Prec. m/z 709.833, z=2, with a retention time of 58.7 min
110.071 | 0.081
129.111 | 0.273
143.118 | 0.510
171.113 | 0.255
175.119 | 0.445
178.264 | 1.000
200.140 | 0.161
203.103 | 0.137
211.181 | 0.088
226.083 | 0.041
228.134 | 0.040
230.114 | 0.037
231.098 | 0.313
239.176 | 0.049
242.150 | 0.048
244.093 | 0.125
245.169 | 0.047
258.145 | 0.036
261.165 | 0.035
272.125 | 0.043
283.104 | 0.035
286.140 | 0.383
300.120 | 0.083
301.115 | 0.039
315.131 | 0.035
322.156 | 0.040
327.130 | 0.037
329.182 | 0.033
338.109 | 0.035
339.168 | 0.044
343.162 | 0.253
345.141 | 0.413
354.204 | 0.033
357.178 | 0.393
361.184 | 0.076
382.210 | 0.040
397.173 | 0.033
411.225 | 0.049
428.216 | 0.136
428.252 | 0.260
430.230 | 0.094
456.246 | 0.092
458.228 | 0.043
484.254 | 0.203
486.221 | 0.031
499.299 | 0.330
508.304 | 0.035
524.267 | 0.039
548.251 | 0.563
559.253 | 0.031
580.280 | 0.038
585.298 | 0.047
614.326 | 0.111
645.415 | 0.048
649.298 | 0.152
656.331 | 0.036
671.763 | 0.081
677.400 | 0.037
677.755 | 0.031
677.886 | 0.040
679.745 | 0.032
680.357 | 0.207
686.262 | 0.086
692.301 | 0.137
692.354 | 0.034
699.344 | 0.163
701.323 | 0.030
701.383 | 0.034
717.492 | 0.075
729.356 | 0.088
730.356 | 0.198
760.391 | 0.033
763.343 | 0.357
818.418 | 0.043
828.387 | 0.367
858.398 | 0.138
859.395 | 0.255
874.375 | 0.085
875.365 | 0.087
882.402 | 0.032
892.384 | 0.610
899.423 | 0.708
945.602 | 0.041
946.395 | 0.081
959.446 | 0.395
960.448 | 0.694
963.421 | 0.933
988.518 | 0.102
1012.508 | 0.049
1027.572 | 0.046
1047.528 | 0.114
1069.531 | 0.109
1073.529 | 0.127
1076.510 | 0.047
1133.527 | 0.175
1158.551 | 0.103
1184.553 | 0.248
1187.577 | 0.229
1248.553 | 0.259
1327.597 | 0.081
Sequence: AVDGLAENTPEM(ox)R 99%
Modifications: oxidation on M12
Molecular formula: C57H95N17O23S
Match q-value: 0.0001
Protein's organism: Rhizobium etli
Stretches of unproven order: A1-V2, P10-E11
Assigned peaks:
mz,ion
175.119,y1
322.156,y2
548.251,y4
649.298,y5
763.343,y6
892.384,y7
963.421,y8
1076.510,y9
1133.527,y10
1248.553,y11
171.113,b2
286.140,b3
343.162,b4
456.246,b5
656.331,b7
484.254,y4-CH4SO
585.298,y5-CH4SO
699.344,y6-CH4SO
828.387,y7-CH4SO
874.375,y7-H2O
875.365,y7-NH3
899.423,y8-CH4SO
946.395,y8-NH3
1012.508,y9-CH4SO
1069.531,y10-CH4SO
1184.553,y11-CH4SO
143.118,a2
258.145,a3
428.252,a5
701.323,prec-NH3++
242.150,int GLA
272.125,int VDG
315.131,int AEN
327.130,int ENT-H2O
345.141,int ENT
357.178,int DGLA
428.216,int LAEN

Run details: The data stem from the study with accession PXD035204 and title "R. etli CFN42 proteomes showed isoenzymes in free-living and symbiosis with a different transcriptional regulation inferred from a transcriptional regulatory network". Organism(s): Rhizobium etli CFN 42. Cells lysed in urea/CHAPS, reduced, alkylated with IAA, ethanol-precipitated, lysines chemically acetylated, trypsin-digested, SDC removed; nano-LC-MS/MS on Orbitrap, MaxQuant label-free identification. Digestion of the proteins employed trypsin. The measurements used LTQ as the mass spectrometer and HCD for fragmentation.